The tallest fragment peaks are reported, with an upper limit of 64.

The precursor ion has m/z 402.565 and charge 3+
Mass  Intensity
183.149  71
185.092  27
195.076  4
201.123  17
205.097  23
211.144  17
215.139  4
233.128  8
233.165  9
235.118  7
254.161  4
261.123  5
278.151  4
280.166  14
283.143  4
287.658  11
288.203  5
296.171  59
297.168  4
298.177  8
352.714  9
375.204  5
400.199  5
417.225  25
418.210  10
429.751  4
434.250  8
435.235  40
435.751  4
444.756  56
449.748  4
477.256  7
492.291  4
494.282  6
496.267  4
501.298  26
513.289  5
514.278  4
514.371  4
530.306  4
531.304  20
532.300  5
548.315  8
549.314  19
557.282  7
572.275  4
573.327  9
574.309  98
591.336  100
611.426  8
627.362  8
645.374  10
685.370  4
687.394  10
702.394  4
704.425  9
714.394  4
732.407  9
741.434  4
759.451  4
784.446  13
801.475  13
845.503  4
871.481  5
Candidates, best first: {"GFLSPIPYRR": 0.99}
Modifications: none
Calculated monoisotopic mass: 1204.6717 Da
Explained intensity: 73%
Bonds covered: 6 of 9
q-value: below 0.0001
Protein's organism: Leishmania mexicana
Measured neutral mass: 1204.673 Da
Marked peaks: 183.15 int. PI-CO, 185.09 int. SP, 201.12 int. LS, 205.10 b2, 211.14 int. PI, 233.13 int. PY-CO, 261.12 int. PY, 280.17 int. LSP-H2O, 287.66 y4-NH3 2+, 296.17 y4 2+, 298.18 int. LSP, 352.71 y5 2+, 417.23 int. PYR, 435.75 y7-H2O 2+, 444.76 y7 2+, 477.26 y3-NH3, 492.29 y8-H2O 2+, 494.28 y3, 501.30 y8 2+, 530.31 int. IPYR, 573.33 y4-H2O, 574.31 y4-NH3, 591.34 y4, 627.36 int. PIPYR, 687.39 y5-NH3, 704.43 y5, 784.45 y6-NH3, 801.48 y6, 871.48 y7-NH3

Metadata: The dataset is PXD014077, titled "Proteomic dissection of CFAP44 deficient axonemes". Organism(s): Leishmania mexicana MHOM/GT/2001/U1103. The sample: strain: MHOM/GT/2001/U1103 Cas9 T7; material: flagellar skeletons (axonemes) of promastigotes; genotype: parental (Cas9 T7); extract: detergent- and salt-insoluble flagellar skeleton fraction. Proteolysis was carried out with trypsin. MS/MS on Q Exactive, fragmentation by HCD.